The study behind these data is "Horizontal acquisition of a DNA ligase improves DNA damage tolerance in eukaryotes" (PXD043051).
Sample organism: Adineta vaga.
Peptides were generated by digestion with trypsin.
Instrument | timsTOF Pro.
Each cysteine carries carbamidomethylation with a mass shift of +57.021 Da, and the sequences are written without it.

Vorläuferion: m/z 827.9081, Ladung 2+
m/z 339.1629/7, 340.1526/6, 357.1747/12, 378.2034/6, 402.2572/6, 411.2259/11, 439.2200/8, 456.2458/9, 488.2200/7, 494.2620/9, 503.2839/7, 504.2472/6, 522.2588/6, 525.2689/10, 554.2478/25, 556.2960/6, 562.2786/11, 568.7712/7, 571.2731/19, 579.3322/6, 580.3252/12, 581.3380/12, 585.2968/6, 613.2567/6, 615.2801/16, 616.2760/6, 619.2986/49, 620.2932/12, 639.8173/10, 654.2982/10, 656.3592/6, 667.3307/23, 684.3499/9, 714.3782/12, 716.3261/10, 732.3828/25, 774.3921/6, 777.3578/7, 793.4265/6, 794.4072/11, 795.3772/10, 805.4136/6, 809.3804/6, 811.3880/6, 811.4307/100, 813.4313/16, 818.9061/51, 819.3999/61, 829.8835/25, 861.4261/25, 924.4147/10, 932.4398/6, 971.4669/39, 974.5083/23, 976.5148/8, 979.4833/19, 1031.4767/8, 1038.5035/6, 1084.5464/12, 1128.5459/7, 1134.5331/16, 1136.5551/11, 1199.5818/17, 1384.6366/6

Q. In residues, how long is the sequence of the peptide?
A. 14 residues long.

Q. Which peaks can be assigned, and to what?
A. 339.1629 (b3-H2O+) | 340.1526 (b3-NH3+) | 357.1747 (b3+) | 439.2200 (b4-NH3+) | 456.2458 (b4+) | 488.2200 (int. VDIC) | 503.2839 (y4+) | 554.2478 (b5-NH3+) | 571.2731 (b5+) | 656.3592 (a6+) | 667.3307 (b6-NH3+) | 684.3499 (b6+) | 714.3782 (y6+) | 793.4265 (y7-H2O+) | 794.4072 (y7-NH3+) | 811.4307 (y7+) | 818.9061 (parent-H2O++) | 819.3999 (parent-NH3++) | 924.4147 (b8-NH3+) | 971.4669 (y8+) | 1038.5035 (b9+) | 1084.5464 (y9+) | 1134.5331 (b10-H2O+) | 1199.5818 (y10+)

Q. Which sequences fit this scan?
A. QLDVDICPPNLDQK, 99%

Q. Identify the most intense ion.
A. Ion: y7+. m/z: 811.4307. Corresponds to the last 7 residues (PPNLDQK), charge 1+.

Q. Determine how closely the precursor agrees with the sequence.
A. The deviation from the calculated m/z of 827.9089 is -1.0 ppm.